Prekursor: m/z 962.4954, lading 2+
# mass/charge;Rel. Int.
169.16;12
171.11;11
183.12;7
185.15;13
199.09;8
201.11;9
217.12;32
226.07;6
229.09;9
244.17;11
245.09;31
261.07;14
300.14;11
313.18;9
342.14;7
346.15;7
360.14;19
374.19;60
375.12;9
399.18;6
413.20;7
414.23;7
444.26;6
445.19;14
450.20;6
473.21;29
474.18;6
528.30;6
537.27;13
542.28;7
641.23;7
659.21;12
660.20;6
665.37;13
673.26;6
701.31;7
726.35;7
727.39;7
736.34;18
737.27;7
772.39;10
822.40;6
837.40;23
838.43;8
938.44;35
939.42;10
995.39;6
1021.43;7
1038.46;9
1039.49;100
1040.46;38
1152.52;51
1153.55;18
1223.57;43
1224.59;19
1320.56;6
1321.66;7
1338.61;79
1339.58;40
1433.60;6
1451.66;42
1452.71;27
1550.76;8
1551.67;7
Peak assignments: y1 185.15; a2 217.12; b2 245.09; y2 313.18; a3 346.15; b3 374.19; b3 iso1 375.12; a4 445.19; y3 450.20; b4 473.21; b4 iso1 474.18; y4 537.27; y5 665.37; a6 673.26; b6 701.31; y13^2+ 726.35; y6 736.34; y6 iso1 737.27; b7 772.39; y7 837.40; y7 iso1 838.43; y8 938.44; y8 iso1 939.42; y9-18 1021.43; y9 1039.49; y9 iso1 1040.46; y10 1152.52; y10 iso1 1153.55; y11 1223.57; y11 iso1 1224.59; y12-18 1320.56; y12-17 1321.66; y12 1338.61; y12 iso1 1339.58; y13-18 1433.60; y13 1451.66; y13 iso1 1452.71; y14 1550.76; y14 iso1 1551.67
Peptide call: IMEVIDAITTTAQSHQR(+10.01)
Confidence in the match: confident
Other possibilities: none close
Modifications: a heavy SILAC label on R17
Molecular formula: C74[13C]6H136N20[15N]4O28S
Monoisotopic mass: 1922.9759 Da
Mass error: +0.2 ppm
Intensity explained: 80%
Source protein: ATP-dependent 6-phosphofructokinase, liver type (PFKL, P17858)
Protein positions: 185-201
Taxon: Homo sapiens

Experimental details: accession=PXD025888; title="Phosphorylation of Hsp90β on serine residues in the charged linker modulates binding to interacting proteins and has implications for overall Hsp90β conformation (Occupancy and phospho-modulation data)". The sample comes from Homo sapiens. The spectra were recorded on Orbitrap Fusion. Fragment tolerance: 0.5 m/z.